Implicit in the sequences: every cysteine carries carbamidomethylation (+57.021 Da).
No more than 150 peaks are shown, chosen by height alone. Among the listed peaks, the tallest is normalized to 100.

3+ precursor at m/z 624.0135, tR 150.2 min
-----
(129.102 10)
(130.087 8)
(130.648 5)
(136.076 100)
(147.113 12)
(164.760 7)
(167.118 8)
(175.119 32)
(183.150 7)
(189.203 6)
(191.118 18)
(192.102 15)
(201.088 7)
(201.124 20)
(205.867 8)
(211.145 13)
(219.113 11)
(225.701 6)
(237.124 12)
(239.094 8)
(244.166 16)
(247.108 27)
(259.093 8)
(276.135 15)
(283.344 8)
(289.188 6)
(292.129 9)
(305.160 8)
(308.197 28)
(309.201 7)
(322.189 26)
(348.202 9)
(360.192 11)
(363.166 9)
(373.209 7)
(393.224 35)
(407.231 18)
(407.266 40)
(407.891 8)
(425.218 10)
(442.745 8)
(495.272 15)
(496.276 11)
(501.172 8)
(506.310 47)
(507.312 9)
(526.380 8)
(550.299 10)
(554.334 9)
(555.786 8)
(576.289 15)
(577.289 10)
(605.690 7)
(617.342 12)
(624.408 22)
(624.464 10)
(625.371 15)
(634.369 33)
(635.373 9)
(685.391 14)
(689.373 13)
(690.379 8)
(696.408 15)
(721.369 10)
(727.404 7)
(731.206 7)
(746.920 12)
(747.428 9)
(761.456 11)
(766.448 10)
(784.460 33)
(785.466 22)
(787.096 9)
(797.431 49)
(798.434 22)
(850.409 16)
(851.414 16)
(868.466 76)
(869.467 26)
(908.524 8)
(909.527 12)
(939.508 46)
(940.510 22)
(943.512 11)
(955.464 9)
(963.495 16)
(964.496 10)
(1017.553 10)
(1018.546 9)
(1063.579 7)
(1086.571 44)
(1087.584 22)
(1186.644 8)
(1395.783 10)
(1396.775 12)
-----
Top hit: YTLPPLVFAAYQLAFR
Probability correct: 0.99
Close rivals: n/a
Calculated mass: 1869.0189 Da | Error: -0.1 ppm | Intensity explained: 61% | Cleavages seen: 12 of 15 | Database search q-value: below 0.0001 | Protein: Vacuolar protein sorting-associated protein 35 (vps35, A0A8P4KKY5) | Measured neutral mass: 1869.019 Da
Ions assigned:
| m/z | ion |
|---|---|
| 136.076 | imm(Y) |
| 175.119 | y1 |
| 183.150 | int. LP-CO |
| 191.118 | int. FA-CO |
| 211.145 | int. LP |
| 219.113 | int. FA |
| 237.124 | a2 |
| 247.108 | b2-H2O |
| 292.129 | int. YQ |
| 305.160 | y2-NH3 |
| 308.197 | int. LPP |
| 309.201 | int. LPP+i |
| 322.189 | y2 |
| 360.192 | b3-H2O |
| 363.166 | int. AYQ |
| 393.224 | y3 |
| 407.266 | int. PPLV |
| 506.310 | y4 |
| 507.312 | y4+i |
| 554.334 | int. PPLVF |
| 617.342 | y5-NH3 |
| 625.371 | int. PPLVFA |
| 634.369 | y5 |
| 635.373 | y5+i |
| 685.391 | b6 |
| 746.920 | y13^2 |
| 747.428 | y13^2+i |
| 766.448 | b7-H2O |
| 784.460 | b7 |
| 785.466 | b7+i |
| 797.431 | y6 |
| 798.434 | y6+i |
| 868.466 | y7 |
| 869.467 | y7+i |
| 939.508 | y8 |
| 940.510 | y8+i |
| 1086.571 | y9 |
| 1395.783 | y12 |
| 1396.775 | y12+i |

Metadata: Source species: Dicentrarchus labrax. The sample: material: liver; time: 85 days of feeding. Enzyme: trypsin. Spectrometer: Q Exactive.